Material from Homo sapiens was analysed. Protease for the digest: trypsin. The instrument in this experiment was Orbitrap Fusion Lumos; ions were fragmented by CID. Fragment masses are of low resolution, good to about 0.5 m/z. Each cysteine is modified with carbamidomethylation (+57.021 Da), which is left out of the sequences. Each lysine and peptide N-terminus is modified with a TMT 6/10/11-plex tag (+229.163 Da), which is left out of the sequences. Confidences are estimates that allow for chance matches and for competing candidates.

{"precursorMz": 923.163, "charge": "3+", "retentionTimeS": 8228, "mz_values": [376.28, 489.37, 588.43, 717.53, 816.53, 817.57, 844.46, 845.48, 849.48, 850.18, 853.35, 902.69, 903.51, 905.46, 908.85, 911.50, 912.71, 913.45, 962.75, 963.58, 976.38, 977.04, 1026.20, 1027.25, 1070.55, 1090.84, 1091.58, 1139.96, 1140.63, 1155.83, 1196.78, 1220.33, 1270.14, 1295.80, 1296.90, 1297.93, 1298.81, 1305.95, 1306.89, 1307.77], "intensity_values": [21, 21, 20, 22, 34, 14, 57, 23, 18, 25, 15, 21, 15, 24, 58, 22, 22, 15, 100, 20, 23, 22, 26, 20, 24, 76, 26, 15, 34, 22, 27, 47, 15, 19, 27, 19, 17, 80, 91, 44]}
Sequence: no confident match